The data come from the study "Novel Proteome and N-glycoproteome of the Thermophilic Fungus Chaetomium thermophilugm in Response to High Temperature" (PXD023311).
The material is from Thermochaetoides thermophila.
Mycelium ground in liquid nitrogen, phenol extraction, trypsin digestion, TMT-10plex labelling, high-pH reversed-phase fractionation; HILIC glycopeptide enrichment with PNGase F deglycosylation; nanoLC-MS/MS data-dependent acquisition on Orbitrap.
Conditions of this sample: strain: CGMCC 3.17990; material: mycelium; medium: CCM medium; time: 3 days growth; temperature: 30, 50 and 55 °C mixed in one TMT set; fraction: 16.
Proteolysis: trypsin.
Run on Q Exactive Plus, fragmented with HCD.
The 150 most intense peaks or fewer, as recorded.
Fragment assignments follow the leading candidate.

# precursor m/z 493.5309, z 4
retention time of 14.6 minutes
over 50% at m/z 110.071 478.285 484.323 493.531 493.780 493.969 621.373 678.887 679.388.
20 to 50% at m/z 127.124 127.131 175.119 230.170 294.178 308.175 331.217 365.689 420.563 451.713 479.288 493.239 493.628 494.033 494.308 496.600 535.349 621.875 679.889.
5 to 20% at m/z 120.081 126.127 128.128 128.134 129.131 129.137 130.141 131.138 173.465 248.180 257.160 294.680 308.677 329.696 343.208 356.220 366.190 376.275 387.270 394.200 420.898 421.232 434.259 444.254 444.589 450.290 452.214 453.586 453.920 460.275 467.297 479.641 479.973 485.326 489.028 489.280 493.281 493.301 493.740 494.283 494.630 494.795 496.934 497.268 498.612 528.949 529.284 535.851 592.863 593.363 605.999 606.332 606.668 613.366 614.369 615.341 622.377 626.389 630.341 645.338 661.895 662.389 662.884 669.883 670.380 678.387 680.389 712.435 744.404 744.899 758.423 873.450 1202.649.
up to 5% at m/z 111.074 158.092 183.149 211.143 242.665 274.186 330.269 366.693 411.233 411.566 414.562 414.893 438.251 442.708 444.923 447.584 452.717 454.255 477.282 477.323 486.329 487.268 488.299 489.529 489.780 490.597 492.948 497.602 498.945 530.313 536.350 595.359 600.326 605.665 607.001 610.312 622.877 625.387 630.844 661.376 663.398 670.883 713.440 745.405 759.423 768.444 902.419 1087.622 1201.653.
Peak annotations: b2 478.285, y10²⁺ 678.887, immonium H 110.071, precursor⁴⁺ M+1 493.780, y9²⁺ 621.373, y4 484.323, y10²⁺ M+1 679.388, precursor⁴⁺ 493.531, y9²⁺ M+1 621.875, b4²⁺ 365.689, b7³⁺ 420.563, whole tag 230.170, b3²⁺ 308.175, y7²⁺ 535.349, b6²⁺ 451.713, y1 175.119, precursor⁴⁺ M+2 494.033, y10²⁺ M+2 679.889, b1 331.217, b9³⁺ 496.600, b2 M+1 479.288, reporter ion 127.131, reporter ion 127.124, y4 M+1 485.326, reporter ion 126.127, b7³⁺ M+1 420.898, precursor⁴⁺ M+3 494.283, y5 613.366, y7²⁺ M+1 535.851, b9³⁺ M+1 496.934, b8³⁺ 453.586, a2 450.290, b8³⁺ M+1 453.920, y9²⁺ M+2 622.377, reporter ion 129.137, reporter ion 128.128, reporter ion 130.141, y6 712.435, b6²⁺ M+1 452.214, reporter ion 131.138, b4²⁺ M+1 366.190, reporter ion 128.134, reporter ion 129.131, y8²⁺ 592.863, precursor-NH3⁴⁺ 489.280, b10³⁺ 528.949, b10³⁺ M+1 529.284, b7³⁺ M+2 421.232, y10²⁺ M+3 680.389, precursor-H2O⁴⁺ 489.028, b9³⁺ M+2 497.268, y10-NH3²⁺ 670.380, y11³⁺ 498.612, b7²⁺ 630.341, b3²⁺ M+1 308.677, b2-H2O 460.275, int DGDK[TMT6plex] 645.338, b5²⁺ 394.200, b3 615.341, y4-NH3 467.297, y2-NH3 257.160, y5 M+1 614.369, immonium F 120.081, y8²⁺ M+1 593.363, y3 387.270, y10-H2O²⁺ 669.883, y11³⁺ M+1 498.945, int PI-CO 183.149, y2 274.186, int PI 211.143, precursor-NH3⁴⁺ M+1 489.529, y10-NH3²⁺ M+1 670.883, b8³⁺ M+2 454.255, y4²⁺ 242.665, immonium H M+1 111.074, precursor-NH3⁴⁺ M+2 489.780, y1-NH3 158.092, y5-H2O 595.359, b6-H2O²⁺ 442.708, y7²⁺ M+2 536.350, y6 M+1 713.440, b7²⁺ M+1 630.844, int GDK[TMT6plex] 530.313, y4 M+2 486.329, b6²⁺ M+2 452.717, b6 902.419, b4²⁺ M+2 366.693, y9²⁺ M+3 622.877, b9³⁺ M+3 497.602
Sequence: [TMT6plex]-TFHDGDK[TMT6plex]VEPIVR, 0.99
PTMs: a TMT 6/10/11-plex tag on the N-terminus and a TMT 6/10/11-plex tag on K7
Mass error: -2.3 ppm
Share of listed intensity explained: 76%
Cleavages seen: 12 of 12
Source protein: NAD(P)H-dependent D-xylose reductase-like protein (CTHT_0056950, G0SCE7)
Protein positions: 85-97
Taxon: Chaetomium thermophilum
Observed mass: 1970.094 Da
Specificity: one end was not made by the enzyme